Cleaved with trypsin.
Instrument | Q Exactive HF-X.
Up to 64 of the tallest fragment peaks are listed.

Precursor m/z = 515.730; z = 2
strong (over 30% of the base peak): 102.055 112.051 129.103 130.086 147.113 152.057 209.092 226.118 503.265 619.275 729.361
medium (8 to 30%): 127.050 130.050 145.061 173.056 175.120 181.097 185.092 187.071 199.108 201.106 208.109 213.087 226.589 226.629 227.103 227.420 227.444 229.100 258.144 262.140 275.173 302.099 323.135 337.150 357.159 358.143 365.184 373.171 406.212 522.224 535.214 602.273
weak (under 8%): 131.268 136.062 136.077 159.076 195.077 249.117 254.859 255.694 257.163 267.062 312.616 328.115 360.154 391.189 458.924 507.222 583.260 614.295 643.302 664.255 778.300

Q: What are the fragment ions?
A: y1 at 147.113 | y2 at 275.173 | y3 at 406.212 | y4 at 503.265 | y6 at 729.361 | y6^2+ at 365.184 | b2 at 173.056 | b3 at 302.099 | y1-18 at 129.103 | y1-17 at 130.086 | y2-18 at 257.163 | y2-17 at 258.144 | y5-18 at 614.295 | a2 at 145.061 | p-17^2+ at 507.222 | int PMQ at 357.159 | int EPM at 358.143 | Imm-E at 102.055

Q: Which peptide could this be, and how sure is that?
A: {"DGEPEPMQK": 0.99}

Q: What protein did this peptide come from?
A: Retinoblastoma-binding protein 5 (RBBP5, Q15291), residues 236 to 244.

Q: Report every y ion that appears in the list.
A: y1, y2, y3, y4 and y6.

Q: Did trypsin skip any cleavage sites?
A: None.

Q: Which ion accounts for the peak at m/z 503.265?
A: The signal at m/z 503.265 is annotated y4: the last 4 residues (PMQK), charge 1+.